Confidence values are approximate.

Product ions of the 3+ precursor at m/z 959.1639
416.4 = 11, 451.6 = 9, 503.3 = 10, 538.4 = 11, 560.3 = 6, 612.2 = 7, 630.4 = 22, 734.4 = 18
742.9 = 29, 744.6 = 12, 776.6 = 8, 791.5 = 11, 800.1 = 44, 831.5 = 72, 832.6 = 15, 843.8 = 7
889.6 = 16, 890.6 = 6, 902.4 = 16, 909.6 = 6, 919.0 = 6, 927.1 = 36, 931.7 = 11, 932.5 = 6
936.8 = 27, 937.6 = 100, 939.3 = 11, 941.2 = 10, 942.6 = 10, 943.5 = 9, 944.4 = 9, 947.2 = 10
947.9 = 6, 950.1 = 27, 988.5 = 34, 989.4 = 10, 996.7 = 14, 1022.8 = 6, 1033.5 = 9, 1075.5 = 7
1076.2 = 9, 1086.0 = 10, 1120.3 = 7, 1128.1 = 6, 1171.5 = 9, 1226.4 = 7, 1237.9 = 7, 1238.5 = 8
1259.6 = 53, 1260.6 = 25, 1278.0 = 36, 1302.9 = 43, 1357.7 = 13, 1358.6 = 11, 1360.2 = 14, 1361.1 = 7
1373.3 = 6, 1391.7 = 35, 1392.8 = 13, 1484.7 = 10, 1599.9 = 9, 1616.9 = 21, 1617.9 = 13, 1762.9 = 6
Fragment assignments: 538.4: y(4) | 734.4: y(6) +PV | 831.5: y(7) +P | 416.4: y(7)^2 | 902.4: y(8) +A | 1033.5: y(9) +M | 1259.6: y(11) +PE | 630.4: y(11)^2 | 1484.7: y(13) +PQ | 742.9: y(13)^2 | 800.1: y(14)^2 +N | 503.3: b(2) +[TMTpro]-VV | 776.6: b(4) +SW | 889.6: b(5) +L | 988.5: b(6) +V | 1075.5: b(7) +S | 1391.7: b(10) +SDN | 1616.9: b(12) +PQ | 1120.3: b(18)^2 | 1302.9: b(21)^2 +VHE | 832.6: y(7) 13C | 890.6: b(5) 13C | 989.4: b(6) 13C | 1260.6: y(11) 13C | 1392.8: b(10) 13C | 1617.9: b(12) 13C
ID: [TMTpro]-VVSWLVSSDNPQPEMAPPVHEPR
Confidence: confident, 99%
Alternative assignments: none found
Modified residues: a TMTpro tag on the N-terminus
Calculated mass: 2874.4659 Da
Error: +1.4 ppm
Matched intensity: 52%
Cleavages seen: 15 of 22
Source protein: Segment polarity protein dishevelled homolog DVL-2 (DVL2, O14641)
Taxon: Homo sapiens
Precursor neutral mass: 2874.470 Da
Order not shown by the fragments: V1-V2, S3-W4, S8-D9, P11-Q12, P13-E14, H20-E21, P22-R23

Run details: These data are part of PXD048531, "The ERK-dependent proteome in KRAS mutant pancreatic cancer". Organism of origin: Homo sapiens. The sample: material: cultured cells; health: pancreatic ductal adenocarcinoma (KRAS mutant); extract: total peptides (global proteome); multiplexed conditions: SCH772984 1 uM vs vehicle (DMSO), 1 h and 24 h; fraction: 8. Digestion protease: trypsin. The measurements used Orbitrap Fusion Lumos as the mass spectrometer and CID for fragmentation. Low-resolution MS/MS; allow 0.5 m/z on fragment masses.